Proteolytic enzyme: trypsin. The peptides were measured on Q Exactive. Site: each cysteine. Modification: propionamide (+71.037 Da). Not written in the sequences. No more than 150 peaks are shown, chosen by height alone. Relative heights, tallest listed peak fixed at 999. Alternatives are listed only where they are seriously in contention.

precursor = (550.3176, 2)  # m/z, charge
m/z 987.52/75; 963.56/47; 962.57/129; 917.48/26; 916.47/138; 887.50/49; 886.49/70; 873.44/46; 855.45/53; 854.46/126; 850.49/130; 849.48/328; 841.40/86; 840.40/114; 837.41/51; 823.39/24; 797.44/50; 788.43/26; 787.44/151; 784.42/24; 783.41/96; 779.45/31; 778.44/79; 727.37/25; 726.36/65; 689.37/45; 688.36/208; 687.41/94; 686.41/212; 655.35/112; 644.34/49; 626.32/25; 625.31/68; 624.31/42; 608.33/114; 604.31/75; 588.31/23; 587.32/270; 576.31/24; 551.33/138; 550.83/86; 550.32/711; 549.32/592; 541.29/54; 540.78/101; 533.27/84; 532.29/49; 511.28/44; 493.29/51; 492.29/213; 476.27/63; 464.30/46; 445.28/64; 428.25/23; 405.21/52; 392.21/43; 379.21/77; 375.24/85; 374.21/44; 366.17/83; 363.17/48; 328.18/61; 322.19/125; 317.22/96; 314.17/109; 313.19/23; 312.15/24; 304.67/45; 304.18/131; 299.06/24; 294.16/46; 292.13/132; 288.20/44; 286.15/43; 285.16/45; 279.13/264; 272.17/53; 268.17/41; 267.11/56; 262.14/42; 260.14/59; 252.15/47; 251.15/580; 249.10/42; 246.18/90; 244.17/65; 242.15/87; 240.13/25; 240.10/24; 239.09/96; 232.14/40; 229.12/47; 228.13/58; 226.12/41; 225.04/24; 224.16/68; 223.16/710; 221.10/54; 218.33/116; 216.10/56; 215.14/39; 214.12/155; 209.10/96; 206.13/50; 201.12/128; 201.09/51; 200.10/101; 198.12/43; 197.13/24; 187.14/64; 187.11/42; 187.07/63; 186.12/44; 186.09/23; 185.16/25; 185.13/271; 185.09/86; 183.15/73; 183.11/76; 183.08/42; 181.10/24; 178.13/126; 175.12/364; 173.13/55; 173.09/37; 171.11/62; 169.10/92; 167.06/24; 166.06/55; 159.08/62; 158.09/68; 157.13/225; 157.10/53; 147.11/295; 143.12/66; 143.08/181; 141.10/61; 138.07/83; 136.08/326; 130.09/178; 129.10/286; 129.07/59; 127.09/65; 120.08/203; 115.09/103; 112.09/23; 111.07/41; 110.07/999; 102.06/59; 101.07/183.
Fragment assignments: 101.07 (immonium Q), 110.07 (immonium H), 111.07 (immonium H isotope), 129.10 (y1-H2O), 130.09 (y1-NH3), 136.08 (immonium Y), 147.11 (y1), 223.16 (a2), 224.16 (a2 isotope), 242.15 (internal LAG), 246.18 (y2), 251.15 (b2), 252.15 (b2 isotope), 304.18 (b3-H2O), 317.22 (y3), 322.19 (b3), 328.18 (b6^2), 363.17 (internal YQA), 379.21 (b4), 392.21 (b7^2), 405.21 (internal IYQ), 428.25 (y4-NH3), 445.28 (y4), 464.30 (a5), 492.29 (b5), 550.32 (precursor^2), 550.83 (precursor^2 isotope), 655.35 (b6), 778.44 (y7), 779.45 (y7 isotope), 783.41 (b7), 784.42 (b7 isotope), 849.48 (y8), 850.49 (y8 isotope), 854.46 (b8), 855.45 (b8 isotope), 962.57 (y9)
Ranked matches:
1. HLAGIYQAVK (prob. 0.99)
Modifications: none
Elemental formula: C51H82N14O13
Precursor error: +1.9 ppm
Neutral mass: 1098.621 Da